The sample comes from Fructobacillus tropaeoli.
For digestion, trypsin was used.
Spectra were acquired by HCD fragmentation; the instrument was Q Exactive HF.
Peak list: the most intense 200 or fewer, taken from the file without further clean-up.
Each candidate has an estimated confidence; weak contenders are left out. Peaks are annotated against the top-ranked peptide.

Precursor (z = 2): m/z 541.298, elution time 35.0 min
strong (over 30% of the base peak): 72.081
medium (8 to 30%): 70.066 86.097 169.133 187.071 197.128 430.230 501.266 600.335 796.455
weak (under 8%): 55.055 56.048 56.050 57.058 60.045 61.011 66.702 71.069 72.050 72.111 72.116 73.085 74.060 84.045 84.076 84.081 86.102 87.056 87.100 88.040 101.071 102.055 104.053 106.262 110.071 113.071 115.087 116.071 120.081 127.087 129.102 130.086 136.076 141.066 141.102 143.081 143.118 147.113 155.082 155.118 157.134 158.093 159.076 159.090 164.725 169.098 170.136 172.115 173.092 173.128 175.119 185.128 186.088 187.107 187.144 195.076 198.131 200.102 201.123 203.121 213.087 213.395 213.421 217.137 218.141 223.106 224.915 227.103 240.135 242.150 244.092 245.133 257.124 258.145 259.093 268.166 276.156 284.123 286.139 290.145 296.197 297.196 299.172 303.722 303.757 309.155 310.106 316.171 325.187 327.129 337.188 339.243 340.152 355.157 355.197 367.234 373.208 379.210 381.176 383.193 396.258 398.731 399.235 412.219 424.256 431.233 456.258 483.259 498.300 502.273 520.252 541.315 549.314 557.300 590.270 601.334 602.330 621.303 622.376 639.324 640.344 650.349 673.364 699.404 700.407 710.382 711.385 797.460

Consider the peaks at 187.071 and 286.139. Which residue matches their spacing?
The gap equals 99.068 and corresponds to valine (V), which has a residue mass of 99.068.

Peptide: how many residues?
The peptide has 11 residues.

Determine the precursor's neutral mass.
Take the m/z, subtract 1.00728, multiply what remains by 2, and you get 1080.581 Da.

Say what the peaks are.
70.066 Imm-P
71.069 Imm-P iso1
72.081 Imm-V
73.085 Imm-V iso1
84.045 Imm-E-H2O
84.081 Imm-K-NH3
88.040 Imm-D
102.055 Imm-E
127.087 GP-CO internal
129.102 y1-H2O
130.086 y1-NH3
147.113 y1
155.082 GP internal
159.076 a2
169.133 VP-CO internal
170.136 VP-CO internal iso1
187.071 b2
197.128 VP internal
198.131 VP internal iso1
227.103 PE internal
258.145 a3
276.156 y2
284.123 GPE internal
286.139 b3
296.197 VPV internal
325.187 VAGP internal
355.197 y3-H2O
367.234 PVVA internal
373.208 y3
383.193 b4
398.731 y8++
399.235 y8++ iso1
412.219 y4-H2O
424.256 PVVAG internal
430.230 y4
431.233 y4 iso1
483.259 y5-H2O
501.266 y5
502.273 y5 iso1
600.335 y6
601.334 y6 iso1
699.404 y7
700.407 y7 iso1
796.455 y8
797.460 y8 iso1

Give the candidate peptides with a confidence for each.
ADVPVVAGPEK, very high

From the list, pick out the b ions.
b2, b3 and b4.

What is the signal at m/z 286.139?
The ion at m/z 286.139 is b3, corresponding to the first 3 residues (ADV), charge 1+.

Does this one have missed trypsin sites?
Missed cleavages: none.